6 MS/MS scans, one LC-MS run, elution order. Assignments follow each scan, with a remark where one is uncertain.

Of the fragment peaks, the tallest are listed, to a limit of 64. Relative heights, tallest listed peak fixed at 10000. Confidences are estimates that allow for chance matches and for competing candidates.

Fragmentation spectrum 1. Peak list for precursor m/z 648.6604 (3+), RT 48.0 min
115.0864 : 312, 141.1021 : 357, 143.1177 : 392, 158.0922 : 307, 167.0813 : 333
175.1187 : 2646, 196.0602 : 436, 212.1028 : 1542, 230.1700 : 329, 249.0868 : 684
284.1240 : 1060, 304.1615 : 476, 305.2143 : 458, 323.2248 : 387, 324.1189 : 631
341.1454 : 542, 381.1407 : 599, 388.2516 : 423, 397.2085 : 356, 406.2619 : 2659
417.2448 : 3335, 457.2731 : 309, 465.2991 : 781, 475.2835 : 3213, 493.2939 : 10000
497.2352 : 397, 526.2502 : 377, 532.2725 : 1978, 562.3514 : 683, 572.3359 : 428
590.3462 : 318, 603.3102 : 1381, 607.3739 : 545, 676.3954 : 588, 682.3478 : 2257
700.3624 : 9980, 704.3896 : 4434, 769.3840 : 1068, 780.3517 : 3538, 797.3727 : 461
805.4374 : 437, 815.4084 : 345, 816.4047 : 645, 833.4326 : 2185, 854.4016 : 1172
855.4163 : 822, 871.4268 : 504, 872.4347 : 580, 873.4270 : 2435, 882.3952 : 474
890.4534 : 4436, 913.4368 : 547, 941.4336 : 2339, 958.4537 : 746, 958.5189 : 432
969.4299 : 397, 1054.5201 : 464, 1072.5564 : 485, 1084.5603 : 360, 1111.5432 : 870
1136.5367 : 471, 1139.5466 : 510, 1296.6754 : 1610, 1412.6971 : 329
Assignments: nothing assigned
Best match: not identified
Observed mass: 1942.959 Da

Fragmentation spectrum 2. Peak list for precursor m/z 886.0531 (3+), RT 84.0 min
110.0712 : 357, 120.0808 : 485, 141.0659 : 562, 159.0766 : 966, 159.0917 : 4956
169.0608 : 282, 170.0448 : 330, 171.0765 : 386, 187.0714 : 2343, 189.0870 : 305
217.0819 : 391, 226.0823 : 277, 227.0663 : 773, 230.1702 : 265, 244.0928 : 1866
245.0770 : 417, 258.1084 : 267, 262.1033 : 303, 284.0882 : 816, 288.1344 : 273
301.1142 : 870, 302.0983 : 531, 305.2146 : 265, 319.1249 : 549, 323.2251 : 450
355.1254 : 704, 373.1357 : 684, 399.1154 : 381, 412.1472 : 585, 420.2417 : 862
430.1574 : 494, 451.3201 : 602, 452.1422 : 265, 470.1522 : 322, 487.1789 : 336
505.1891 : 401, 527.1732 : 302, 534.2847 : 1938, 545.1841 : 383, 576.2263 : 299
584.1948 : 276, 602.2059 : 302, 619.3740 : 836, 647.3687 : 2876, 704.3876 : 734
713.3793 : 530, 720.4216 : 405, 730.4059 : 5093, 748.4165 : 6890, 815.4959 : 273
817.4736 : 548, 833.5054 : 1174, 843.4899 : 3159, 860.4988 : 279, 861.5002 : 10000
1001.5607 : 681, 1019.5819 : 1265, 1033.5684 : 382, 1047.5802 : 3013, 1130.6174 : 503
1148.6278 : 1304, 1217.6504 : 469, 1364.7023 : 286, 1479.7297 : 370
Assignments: {"y2 +EN": 262.1033, "y3 +G": 319.1249, "y5 +GE": 505.1891, "y6 +A": 576.2263, "b1 +[TMTpro]-D": 420.2417, "b2 +N": 534.2847, "b3 +L": 647.3687, "b4 +T": 748.4165, "b5 +L": 861.5002, "b6 +W": 1047.5802, "b7 +T": 1148.6278, "b9 +SE": 1364.7023, "b10 +N[Deamidated]": 1479.7297, "y2-18": 244.0928, "y2-17": 245.0770, "y3-18": 301.1142, "y3-17": 302.0983, "y4-18": 430.1574, "y5-18": 487.1789, "b4-18": 730.4059, "b5-18": 843.4899, "b7-18": 1130.6174, "b8-18": 1217.6504, "a3": 619.3740, "a4": 720.4216, "a5": 833.5054, "a6": 1019.5819, "internal EG-28": 159.0766, "internal EG-18": 169.0608, "internal TS-18": 171.0765, "internal EG": 187.0714, "internal TS": 189.0870, "internal SE": 217.0819, "internal AGE": 258.1084, "internal WT": 288.1344, "internal EN[Deamidated]Q-18": 355.1254, "internal EN[Deamidated]Q": 373.1357, "W immonium": 159.0917, "whole tag": 305.2146}
Best match: [TMTpro]-DNLTLWTSEN[Deamidated]QGDEGDAGEGEN (98%)
Matched intensity: 84%; Protein: 14-3-3 protein beta/alpha (Ywhab, P35213); Location: 225-246; Species: Rattus norvegicus; Observed mass: 2655.137 Da

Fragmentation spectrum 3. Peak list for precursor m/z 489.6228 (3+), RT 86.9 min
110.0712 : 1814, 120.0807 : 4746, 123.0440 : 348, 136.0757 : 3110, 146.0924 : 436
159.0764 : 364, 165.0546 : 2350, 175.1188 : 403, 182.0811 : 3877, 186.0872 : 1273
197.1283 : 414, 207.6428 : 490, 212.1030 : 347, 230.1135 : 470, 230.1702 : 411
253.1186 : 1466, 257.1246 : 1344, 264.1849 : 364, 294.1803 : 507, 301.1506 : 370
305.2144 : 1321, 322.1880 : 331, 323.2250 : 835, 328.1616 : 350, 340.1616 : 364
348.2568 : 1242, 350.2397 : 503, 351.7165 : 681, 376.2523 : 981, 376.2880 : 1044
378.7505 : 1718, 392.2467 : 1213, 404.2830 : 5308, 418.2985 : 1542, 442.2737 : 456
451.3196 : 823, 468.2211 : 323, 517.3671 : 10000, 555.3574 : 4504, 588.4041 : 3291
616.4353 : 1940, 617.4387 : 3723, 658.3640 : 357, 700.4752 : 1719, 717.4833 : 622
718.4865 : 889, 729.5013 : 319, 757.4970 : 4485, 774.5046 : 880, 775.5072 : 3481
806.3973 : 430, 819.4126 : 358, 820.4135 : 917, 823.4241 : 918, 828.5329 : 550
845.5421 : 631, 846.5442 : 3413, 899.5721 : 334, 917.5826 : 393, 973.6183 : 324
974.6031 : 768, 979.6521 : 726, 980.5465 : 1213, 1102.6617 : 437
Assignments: {"y1 +Y": 182.0811, "y2 +A": 253.1186, "b1 +[TMTpro]-V": 404.2830, "b2 +L": 517.3671, "b3 +V": 616.4353, "b4 +T": 717.4833, "b5 +G": 774.5046, "b6 +A": 845.5421, "a1": 376.2880, "internal TGA-18": 212.1030, "internal TGA": 230.1135, "internal AGQ": 257.1246, "internal TGAA": 301.1506, "internal AAGQ": 328.1616, "Y immonium": 136.0757, "whole tag": 305.2144}
Best match: [TMTpro]-VLVTGAAGQIAY (99%)
Matched intensity: 36%; Protein: Malate dehydrogenase, cytoplasmic (Mdh1, O88989); Location: 7-18; Species: Rattus norvegicus; Observed mass: 1465.847 Da

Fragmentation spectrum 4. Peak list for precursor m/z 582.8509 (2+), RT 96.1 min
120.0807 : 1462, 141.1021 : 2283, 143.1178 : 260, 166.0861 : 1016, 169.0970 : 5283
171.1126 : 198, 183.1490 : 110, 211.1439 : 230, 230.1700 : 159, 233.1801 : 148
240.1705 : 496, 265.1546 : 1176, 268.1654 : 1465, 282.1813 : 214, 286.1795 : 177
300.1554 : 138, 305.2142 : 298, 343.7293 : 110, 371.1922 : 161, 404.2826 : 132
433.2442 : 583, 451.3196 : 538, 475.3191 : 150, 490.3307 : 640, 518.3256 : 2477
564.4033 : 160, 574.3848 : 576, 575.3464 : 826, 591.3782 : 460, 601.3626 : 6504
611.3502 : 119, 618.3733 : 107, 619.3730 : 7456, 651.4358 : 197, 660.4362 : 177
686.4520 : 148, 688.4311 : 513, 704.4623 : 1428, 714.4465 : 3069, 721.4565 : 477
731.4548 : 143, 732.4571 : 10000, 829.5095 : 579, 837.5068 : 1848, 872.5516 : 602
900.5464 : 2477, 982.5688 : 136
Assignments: {"y1 +F": 166.0861, "y2 +V": 265.1546, "y4 +PA": 433.2442, "b2 +[TMTpro]-NV": 518.3256, "b3 +T": 619.3730, "b4 +L": 732.4571, "b5 +P": 829.5095, "b6 +A": 900.5464, "b3-18": 601.3626, "b4-18": 714.4465, "a2": 490.3307, "a3": 591.3782, "a4": 704.4623, "a6": 872.5516, "internal PA-28": 141.1021, "internal AV-28": 143.1178, "internal PA": 169.0970, "internal AV": 171.1126, "internal LP-28": 183.1490, "internal LP": 211.1439, "internal PAV": 268.1654, "internal LPA": 282.1813, "F immonium": 120.0807, "whole tag": 305.2142}
Best match: [TMTpro]-NVTLPAVF (98%)
Matched intensity: 87%; Observed mass: 1163.687 Da

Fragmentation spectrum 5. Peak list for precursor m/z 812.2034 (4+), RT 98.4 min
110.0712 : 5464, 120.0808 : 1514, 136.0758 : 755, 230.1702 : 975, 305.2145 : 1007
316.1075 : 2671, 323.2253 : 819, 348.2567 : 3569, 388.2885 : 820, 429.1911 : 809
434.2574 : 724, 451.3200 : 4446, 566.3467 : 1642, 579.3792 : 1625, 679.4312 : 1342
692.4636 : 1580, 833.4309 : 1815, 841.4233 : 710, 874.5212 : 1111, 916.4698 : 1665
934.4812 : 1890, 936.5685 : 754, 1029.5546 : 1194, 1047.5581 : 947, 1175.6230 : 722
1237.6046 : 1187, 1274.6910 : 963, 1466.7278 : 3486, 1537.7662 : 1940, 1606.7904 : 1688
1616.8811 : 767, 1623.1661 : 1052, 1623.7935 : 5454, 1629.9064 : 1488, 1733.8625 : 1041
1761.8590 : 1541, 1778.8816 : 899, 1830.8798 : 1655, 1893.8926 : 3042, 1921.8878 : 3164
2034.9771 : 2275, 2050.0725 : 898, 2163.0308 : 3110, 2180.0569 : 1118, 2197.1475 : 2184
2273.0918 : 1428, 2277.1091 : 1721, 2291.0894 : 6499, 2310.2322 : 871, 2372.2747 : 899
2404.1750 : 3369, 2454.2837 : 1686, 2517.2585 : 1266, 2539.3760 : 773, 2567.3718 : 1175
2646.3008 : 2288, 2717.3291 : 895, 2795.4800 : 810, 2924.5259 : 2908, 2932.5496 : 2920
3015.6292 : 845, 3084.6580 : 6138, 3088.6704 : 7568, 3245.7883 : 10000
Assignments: {"y1 +K[TMTpro]": 451.3200, "y2 +D": 566.3467, "y3 +L": 679.4312, "y6 +SGL": 936.5685, "y12": 1616.8811, "y15 +C[Carbamidomethyl]YK[TMTpro]": 2372.2747, "b1 +[TMTpro]-E": 434.2574, "b5": 874.5212, "b8 +C[Carbamidomethyl]YK[TMTpro]": 1629.9064, "b12": 2050.0725, "b13 +F": 2197.1475, "b14 +I": 2310.2322, "b16 +SG": 2454.2837, "b17 +L": 2567.3718, "b19 +LD": 2795.4800, "a17": 2539.3760, "precursor": 3245.7883, "F immonium": 120.0808, "Y immonium": 136.0758, "whole tag": 305.2145}
Best match: [TMTpro]-ELLVDC[Carbamidomethyl]YK[TMTpro]PTEAFISGLLDK[TMTpro] with a sodium ion in place of a proton (+21.982 Da); the site is not settled (90%)
Observed mass: 3244.784 Da

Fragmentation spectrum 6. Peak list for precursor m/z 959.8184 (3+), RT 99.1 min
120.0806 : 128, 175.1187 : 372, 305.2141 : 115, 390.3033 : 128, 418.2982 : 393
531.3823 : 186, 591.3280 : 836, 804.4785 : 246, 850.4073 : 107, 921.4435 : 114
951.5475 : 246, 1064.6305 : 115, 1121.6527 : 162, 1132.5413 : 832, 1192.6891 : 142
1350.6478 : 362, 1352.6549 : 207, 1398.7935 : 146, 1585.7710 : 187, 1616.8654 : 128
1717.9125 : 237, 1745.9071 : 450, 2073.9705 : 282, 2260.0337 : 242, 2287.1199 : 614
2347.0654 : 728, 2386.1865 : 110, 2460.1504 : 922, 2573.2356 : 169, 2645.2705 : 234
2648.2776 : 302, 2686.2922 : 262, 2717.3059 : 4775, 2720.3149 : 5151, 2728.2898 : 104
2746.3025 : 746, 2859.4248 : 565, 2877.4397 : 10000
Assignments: nothing assigned
Best match: none found
Observed mass: 2876.433 Da

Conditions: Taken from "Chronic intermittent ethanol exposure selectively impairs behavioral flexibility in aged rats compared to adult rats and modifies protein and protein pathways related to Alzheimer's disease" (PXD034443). Source species: Rattus norvegicus. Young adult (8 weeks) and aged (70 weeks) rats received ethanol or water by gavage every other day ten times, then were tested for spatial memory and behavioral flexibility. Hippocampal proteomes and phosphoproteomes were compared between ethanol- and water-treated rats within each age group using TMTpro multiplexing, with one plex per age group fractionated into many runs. The sample: material: hippocampus; time: aged (70 weeks old at start); tmt mix: ethanol gavage and water gavage rats; fraction: 10. Cleavage enzyme: trypsin. Mass spectrometer: Q Exactive HF.